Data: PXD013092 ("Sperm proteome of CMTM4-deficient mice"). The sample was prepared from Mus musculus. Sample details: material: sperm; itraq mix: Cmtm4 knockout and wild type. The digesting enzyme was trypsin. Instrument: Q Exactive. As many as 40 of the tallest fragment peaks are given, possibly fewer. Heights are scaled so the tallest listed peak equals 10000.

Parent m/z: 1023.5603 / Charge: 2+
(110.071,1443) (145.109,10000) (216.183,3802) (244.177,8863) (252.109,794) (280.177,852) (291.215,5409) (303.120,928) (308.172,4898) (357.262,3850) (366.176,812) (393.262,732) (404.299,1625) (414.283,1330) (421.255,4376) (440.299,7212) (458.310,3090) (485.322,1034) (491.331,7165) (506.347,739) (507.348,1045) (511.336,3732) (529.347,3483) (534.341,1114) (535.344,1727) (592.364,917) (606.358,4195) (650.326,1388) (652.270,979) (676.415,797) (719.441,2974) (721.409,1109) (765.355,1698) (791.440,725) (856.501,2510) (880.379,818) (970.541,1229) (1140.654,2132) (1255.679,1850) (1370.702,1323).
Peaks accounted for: y1 291.215; y2 404.299; y3 491.331; y4 606.358; y5 719.441; y6 856.501; y7 970.541; y9 1140.654; y10 1255.679; y11 1370.702; b1 244.177; b2 357.262; b3 458.310; b4 529.347; b5 676.415; b6 791.440; b3-H2O 440.299; b4-H2O 511.336; a1 216.183; internal NH 252.109; internal HLD 366.176; immonium H 110.071; cleaved tag 145.109
Peptide call: [iTRAQ4plex]-VITAFN[Deamidated]DGLNHLDSLK[iTRAQ4plex] (confidence 99%)
Modifications: an iTRAQ 4-plex tag on the N-terminus, deamidation on N6 and an iTRAQ 4-plex tag on K16; Theoretical neutral mass: 2045.1037 Da; Share of listed intensity explained: 75%; Neutral mass: 2045.106 Da; Residues the ladder does not order: G8-L9